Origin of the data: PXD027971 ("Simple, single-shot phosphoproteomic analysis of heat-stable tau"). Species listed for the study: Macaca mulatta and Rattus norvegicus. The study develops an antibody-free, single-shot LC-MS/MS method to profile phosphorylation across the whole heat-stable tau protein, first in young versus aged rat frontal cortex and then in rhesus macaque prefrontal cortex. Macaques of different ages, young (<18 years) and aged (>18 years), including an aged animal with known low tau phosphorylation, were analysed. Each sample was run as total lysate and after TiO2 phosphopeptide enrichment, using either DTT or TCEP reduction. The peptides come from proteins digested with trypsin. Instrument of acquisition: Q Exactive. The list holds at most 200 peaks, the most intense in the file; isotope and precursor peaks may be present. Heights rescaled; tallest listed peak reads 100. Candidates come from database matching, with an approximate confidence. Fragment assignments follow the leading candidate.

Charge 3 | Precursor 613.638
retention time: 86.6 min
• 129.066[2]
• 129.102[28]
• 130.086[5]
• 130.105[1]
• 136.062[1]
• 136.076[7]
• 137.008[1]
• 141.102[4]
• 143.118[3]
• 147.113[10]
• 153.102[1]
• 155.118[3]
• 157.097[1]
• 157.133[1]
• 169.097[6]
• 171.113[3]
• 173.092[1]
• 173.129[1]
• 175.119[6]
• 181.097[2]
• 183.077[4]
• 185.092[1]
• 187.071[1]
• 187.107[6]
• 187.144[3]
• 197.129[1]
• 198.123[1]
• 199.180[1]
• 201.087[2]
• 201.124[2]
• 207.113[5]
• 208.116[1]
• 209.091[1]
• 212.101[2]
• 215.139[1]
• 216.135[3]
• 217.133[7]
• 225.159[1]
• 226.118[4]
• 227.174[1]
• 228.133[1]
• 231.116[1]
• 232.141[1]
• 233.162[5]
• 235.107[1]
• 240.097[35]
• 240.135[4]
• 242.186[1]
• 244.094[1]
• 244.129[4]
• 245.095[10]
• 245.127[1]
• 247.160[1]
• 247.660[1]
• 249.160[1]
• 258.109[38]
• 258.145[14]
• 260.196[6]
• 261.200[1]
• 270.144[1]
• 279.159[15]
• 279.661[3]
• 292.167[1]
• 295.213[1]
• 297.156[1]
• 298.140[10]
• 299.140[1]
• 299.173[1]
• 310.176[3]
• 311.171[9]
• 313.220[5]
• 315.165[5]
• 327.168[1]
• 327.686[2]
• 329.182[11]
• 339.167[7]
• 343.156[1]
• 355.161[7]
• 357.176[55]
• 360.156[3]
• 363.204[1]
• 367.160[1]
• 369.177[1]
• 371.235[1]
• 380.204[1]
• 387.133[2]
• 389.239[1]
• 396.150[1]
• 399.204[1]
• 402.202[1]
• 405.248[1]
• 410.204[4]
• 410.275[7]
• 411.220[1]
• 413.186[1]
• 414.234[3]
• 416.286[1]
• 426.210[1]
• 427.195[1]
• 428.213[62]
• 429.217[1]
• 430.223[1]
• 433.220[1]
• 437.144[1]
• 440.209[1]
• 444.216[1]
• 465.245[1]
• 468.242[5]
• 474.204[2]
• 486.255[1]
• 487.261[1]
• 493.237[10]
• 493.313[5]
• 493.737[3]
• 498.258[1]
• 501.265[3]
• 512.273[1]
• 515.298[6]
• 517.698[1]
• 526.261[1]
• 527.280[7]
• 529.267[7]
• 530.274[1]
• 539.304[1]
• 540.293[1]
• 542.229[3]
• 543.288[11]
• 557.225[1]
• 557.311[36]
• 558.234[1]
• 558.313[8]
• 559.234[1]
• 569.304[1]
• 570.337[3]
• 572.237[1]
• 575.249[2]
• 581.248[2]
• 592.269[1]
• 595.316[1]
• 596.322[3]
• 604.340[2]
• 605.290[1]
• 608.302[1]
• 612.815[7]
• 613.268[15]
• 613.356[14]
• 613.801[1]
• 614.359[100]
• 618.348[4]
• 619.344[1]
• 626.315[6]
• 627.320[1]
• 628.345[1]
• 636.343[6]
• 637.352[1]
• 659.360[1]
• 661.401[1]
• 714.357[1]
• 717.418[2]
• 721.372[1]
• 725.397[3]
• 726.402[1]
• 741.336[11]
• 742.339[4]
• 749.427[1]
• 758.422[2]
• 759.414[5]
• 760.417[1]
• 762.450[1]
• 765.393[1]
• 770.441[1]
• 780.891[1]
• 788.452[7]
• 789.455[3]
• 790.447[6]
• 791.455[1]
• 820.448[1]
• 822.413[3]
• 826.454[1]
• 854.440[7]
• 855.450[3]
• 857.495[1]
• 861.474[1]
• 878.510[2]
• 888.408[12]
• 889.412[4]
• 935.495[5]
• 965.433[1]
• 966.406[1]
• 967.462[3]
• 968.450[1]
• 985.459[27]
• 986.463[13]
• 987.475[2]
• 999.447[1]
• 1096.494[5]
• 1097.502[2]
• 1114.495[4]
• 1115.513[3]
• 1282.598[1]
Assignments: 129.102 y1-H2O+; 130.086 y1-NH3+; 130.105 y1-H2O+ isotope; 136.076 immonium Y; 147.113 y1+; 197.129 b4-NH3++; 225.159 b2-NH3+; 242.186 b2+; 279.159 b5++; 279.661 b5++ isotope; 292.167 y2-H2O+; 295.213 b3-H2O+; 298.140 internal-PAE; 299.140 internal-PAE isotope; 310.176 y2+; 313.220 b3+; 327.686 b6++; 360.156 internal-PFD; 363.204 b7++; 410.275 b4+; 411.220 y3+; 413.186 internal-APM(ox)P; 429.217 internal-LAPM(ox); 493.237 y8++; 493.313 b5-CH4SO+; 493.737 y8++ isotope; 512.273 y4+; 539.304 b5-H2O+; 542.229 internal-PM(ox)PAE; 557.311 b5+; 558.313 b5+ isotope; 575.249 internal-PFDNT; 608.302 y5-H2O+; 626.315 y5+; 627.320 y5+ isotope; 636.343 b6-H2O+; 637.352 b6-H2O+ isotope; 661.401 b7-CH4SO+; 725.397 b7+; 726.402 b7+ isotope; 741.336 y6+; 742.339 y6+ isotope; 790.447 b8-CH4SO+; 791.455 b8-CH4SO+ isotope; 854.440 b8+; 855.450 b8+ isotope; 888.408 y7+; 889.412 y7+ isotope; 967.462 y8-H2O+; 985.459 y8+; 986.463 y8+ isotope; 987.475 y8+ 2nd isotope; 1096.494 y9-H2O+; 1097.502 y9-H2O+ isotope; 1114.495 y9+; 1282.598 y11+
Assignment: KLAPM(ox)PAEPFDNTTYK [0.99]
Modified residues: oxidation on M5 | Theoretical neutral mass: 1837.8920 Da | Bonds covered: 14 of 15 | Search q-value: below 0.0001 | Organism: Macaca mulatta